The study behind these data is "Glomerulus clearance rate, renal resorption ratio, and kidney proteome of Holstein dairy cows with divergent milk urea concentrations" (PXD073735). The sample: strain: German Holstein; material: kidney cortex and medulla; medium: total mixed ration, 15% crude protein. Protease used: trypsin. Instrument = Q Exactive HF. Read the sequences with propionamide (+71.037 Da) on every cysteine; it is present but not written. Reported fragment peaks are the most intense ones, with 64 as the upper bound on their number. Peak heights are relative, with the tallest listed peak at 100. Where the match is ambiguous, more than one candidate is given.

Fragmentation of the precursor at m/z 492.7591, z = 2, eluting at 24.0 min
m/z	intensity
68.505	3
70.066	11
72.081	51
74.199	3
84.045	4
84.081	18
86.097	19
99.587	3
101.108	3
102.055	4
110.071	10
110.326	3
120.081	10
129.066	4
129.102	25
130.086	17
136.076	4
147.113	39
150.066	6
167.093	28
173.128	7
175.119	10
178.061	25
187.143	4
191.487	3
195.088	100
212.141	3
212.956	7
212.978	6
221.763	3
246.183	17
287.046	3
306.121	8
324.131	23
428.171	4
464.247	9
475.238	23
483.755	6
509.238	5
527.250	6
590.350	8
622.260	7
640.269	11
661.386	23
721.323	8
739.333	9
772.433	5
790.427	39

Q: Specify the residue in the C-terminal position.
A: Lysine, K.

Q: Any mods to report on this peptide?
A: Negative.

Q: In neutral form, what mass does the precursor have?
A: Evaluating 2 × (m/z − 1.00728) gives 983.504 Da.

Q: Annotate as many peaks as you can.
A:
* 147.113 = y1 +K
* 246.183 = y2 +V
* 590.350 = y6
* 661.386 = y7 +A
* 790.427 = y8 +E
* 464.247 = y9²⁺ +H
* 195.088 = b2 +GH
* 324.131 = b3 +E
* 640.269 = b7
* 739.333 = b8 +V
* 129.102 = y1-H2O
* 130.086 = y1-NH3
* 306.121 = b3-H2O
* 622.260 = b7-H2O
* 721.323 = b8-H2O
* 167.093 = a2
* 483.755 = parent-H2O²⁺
* 72.081 = imm(V)
* 84.045 = imm(E-H2O)
* 84.081 = imm(K-NH3)
* 101.108 = imm(K)
* 102.055 = imm(E)
* 110.071 = imm(H)

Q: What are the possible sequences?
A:
#1 GHEASGTVVK 99%